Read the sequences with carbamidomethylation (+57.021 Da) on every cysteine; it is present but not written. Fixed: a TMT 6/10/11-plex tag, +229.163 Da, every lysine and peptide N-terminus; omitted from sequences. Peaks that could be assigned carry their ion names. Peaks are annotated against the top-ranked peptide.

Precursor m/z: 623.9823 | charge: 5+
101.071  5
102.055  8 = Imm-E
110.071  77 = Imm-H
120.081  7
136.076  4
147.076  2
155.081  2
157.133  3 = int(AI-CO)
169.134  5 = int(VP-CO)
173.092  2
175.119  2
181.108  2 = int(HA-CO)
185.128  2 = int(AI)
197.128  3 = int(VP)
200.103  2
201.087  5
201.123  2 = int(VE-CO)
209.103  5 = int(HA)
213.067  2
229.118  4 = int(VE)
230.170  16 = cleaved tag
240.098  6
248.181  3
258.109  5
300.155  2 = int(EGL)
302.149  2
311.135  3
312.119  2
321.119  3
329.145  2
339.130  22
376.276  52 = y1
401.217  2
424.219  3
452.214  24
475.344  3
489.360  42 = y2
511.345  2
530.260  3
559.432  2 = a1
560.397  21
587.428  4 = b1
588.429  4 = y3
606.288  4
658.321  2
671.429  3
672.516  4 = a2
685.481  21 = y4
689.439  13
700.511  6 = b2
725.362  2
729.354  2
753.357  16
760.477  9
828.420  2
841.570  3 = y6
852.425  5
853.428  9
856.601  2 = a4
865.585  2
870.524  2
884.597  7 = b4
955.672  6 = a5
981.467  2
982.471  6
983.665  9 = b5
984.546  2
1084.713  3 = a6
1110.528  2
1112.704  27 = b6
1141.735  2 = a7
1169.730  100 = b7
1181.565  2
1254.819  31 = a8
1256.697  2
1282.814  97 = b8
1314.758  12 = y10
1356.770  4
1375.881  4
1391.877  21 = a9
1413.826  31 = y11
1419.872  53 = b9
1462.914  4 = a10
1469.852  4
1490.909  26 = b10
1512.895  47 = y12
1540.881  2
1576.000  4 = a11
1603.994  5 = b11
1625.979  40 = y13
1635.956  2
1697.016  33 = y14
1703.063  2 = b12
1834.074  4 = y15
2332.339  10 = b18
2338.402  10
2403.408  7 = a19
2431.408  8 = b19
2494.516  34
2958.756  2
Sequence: KLPSVEGLHAIVVSDRDGVPVIK - 0.99
Formula: C133[13C]12H246N33[15N]3O38; Calculated monoisotopic mass: 3114.8737 Da; Precursor error: +0.4 ppm; Intensity explained: 75%; Bond coverage: 18 of 22; Protein match: Ragulator complex protein LAMTOR3 (LAMTOR3, Q9UHA4); Taxon: Homo sapiens

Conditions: This sample is of Homo sapiens origin. Recorded for this sample: material: esophageal biopsy; multiplexed: Barrett's esophagus, paired adjacent normal and non-Barrett's control biopsies. The digest was prepared with trypsin. Spectra from Q Exactive HF-X. These are deconvoluted peaks, so an ion of higher charge, the precursor included, can appear at its 1+ m/z.